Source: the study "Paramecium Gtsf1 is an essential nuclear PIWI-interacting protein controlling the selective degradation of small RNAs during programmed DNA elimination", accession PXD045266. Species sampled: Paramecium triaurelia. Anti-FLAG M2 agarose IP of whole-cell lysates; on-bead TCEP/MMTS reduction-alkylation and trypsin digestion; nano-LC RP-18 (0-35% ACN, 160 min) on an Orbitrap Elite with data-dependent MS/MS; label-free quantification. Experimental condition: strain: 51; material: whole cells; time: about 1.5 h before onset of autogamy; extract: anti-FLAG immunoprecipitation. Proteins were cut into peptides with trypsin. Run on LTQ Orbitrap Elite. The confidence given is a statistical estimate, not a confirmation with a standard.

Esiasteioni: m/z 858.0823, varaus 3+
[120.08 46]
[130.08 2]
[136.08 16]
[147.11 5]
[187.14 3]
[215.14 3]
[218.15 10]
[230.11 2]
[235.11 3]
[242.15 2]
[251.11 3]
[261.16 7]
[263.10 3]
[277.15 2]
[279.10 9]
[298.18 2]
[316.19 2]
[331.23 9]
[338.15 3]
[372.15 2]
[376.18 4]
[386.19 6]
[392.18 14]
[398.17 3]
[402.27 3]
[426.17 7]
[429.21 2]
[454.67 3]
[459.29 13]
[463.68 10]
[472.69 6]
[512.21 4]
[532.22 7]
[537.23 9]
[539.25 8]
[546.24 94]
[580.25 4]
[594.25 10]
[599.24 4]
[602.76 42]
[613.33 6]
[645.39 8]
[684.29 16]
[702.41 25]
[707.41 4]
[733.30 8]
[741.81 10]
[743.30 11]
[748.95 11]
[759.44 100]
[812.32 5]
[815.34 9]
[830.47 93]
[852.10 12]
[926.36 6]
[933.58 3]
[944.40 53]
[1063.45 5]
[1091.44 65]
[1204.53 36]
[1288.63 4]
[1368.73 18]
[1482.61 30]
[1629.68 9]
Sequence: (ac)-AHSSSSGSSNFLYDFLAGGVSGALAK, confident, 99%
Modified residues: acetylation on the N-terminus | Molecular formula: C113H170N30O39 | Monoisotopic mass: 2571.2241 Da | Precursor error: +0.4 ppm | Cleavages seen: 20 of 25 | Protein: ADP/ATP translocase (POCTA_138.1.T0080113, A0A8S1SCS2) | Residues: 2-27 | Measured neutral mass: 2571.225 Da
Matched peaks:
[120.08 46] = Imm-F
[130.08 2] = y1-17
[136.08 16] = Imm-Y
[147.11 5] = y1
[187.14 3] = unassigned
[215.14 3] = unassigned
[218.15 10] = y2
[230.11 2] = unassigned
[235.11 3] = internal-DF-28
[242.15 2] = internal-LAG
[251.11 3] = b2
[261.16 7] = internal-FL
[263.10 3] = internal-DF
[277.15 2] = internal-LY
[279.10 9] = internal-YD
[298.18 2] = unassigned
[316.19 2] = unassigned
[331.23 9] = y3
[338.15 3] = b3
[372.15 2] = b8^2
[376.18 4] = internal-DFL
[386.19 6] = unassigned
[392.18 14] = internal-LYD
[398.17 3] = unassigned
[402.27 3] = y4
[426.17 7] = internal-YDF
[429.21 2] = unassigned
[454.67 3] = unassigned
[459.29 13] = y5
[463.68 10] = b10-18^2
[472.69 6] = b10^2
[512.21 4] = b5
[532.22 7] = unassigned
[537.23 9] = unassigned
[539.25 8] = internal-FLYD
[546.24 94] = unassigned
[580.25 4] = unassigned
[594.25 10] = b12-17^2
[599.24 4] = b6
[602.76 42] = b12^2
[613.33 6] = unassigned
[645.39 8] = y7
[684.29 16] = b13^2
[702.41 25] = y8
[707.41 4] = unassigned
[733.30 8] = b14-17^2
[741.81 10] = b14^2
[743.30 11] = b8
[748.95 11] = unassigned
[759.44 100] = y9
[812.32 5] = b9-18
[815.34 9] = b15^2
[830.47 93] = y10
[852.10 12] = unassigned
[926.36 6] = b10-18
[933.58 3] = unassigned
[944.40 53] = unassigned
[1063.45 5] = a11
[1091.44 65] = b11
[1204.53 36] = b12
[1288.63 4] = unassigned
[1368.73 18] = y14
[1482.61 30] = b14
[1629.68 9] = b15